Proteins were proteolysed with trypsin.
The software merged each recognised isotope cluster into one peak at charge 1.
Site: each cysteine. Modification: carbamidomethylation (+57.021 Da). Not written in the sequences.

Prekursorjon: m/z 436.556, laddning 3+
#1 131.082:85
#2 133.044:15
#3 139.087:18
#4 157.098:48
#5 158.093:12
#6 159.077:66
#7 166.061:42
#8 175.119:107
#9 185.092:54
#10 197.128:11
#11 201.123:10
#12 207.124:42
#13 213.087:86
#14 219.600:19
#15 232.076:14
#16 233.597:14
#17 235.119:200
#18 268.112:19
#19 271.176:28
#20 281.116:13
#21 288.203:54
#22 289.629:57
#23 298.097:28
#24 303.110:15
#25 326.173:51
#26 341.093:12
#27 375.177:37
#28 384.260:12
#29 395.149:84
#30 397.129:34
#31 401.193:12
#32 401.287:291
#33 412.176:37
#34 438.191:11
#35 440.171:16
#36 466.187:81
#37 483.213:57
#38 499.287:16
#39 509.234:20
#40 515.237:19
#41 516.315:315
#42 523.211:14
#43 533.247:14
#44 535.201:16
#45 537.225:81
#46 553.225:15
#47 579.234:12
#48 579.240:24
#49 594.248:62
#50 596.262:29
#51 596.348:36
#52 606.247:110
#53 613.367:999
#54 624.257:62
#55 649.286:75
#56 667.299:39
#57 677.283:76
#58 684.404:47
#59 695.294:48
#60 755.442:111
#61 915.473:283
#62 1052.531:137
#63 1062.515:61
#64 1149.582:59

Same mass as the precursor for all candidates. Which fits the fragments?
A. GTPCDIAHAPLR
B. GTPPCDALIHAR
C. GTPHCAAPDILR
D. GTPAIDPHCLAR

C = GTPHCAAPDILR.

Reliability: 0.99
Matched peaks: 131.082 -> a2, 133.044 -> immonium C(cam), 158.093 -> y1-NH3, 159.077 -> b2, 175.119 -> y1, 185.092 -> int(PD-CO), 207.124 -> int(PH-CO), 213.087 -> int(PD), 232.076 -> int(CA), 235.119 -> int(PH), 268.112 -> b5-H2O^2+, 271.176 -> y2-NH3, 288.203 -> y2, 298.097 -> int(HC), 303.110 -> int(CAA), 326.173 -> int(PDI), 375.177 -> b4-H2O, 384.260 -> y3-NH3, 395.149 -> int(PHC), 401.287 -> y3, 440.171 -> int(HCAA), 466.187 -> int(PHCA), 499.287 -> y4-NH3, 516.315 -> y4, 537.225 -> int(PHCAA), 553.225 -> b5, 596.262 -> a6, 606.247 -> b6-H2O, 613.367 -> y5, 624.257 -> b6, 667.299 -> a7, 677.283 -> b7-H2O, 684.404 -> y6, 695.294 -> b7, 755.442 -> y7, 915.473 -> y8, 1052.531 -> y9, 1149.582 -> y10